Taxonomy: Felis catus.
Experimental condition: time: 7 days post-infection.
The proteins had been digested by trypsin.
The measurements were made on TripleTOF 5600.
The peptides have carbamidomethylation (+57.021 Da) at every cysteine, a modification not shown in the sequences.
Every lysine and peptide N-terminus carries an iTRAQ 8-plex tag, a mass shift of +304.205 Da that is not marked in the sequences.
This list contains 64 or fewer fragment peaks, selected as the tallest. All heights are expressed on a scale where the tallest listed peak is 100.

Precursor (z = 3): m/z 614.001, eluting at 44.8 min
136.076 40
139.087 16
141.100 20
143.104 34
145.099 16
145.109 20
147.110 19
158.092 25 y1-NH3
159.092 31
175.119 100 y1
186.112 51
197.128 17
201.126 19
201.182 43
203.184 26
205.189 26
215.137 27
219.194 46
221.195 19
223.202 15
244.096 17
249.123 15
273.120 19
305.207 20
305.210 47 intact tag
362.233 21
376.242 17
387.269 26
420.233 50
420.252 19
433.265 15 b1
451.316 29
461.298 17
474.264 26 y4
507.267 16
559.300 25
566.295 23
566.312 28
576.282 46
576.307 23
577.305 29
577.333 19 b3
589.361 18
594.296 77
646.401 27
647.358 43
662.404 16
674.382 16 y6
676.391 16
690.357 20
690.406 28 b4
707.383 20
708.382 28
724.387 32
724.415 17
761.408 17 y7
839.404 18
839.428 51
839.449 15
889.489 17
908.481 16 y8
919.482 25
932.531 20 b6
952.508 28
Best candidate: QGSLIEFSTVLEGR
P(correct): 90%
Other contenders: none
Modified residues: only the fixed ones
Monoisotopic mass: 1839.0045 Da
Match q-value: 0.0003
Protein match: Wolframin ER transmembrane glycoprotein (WFS1, A0ABI7Y786)
Location: 817-830
Measured neutral mass: 1838.981 Da
Residues whose order the peaks leave open: G2-S3, I5-E6, T9-V10, L11-G13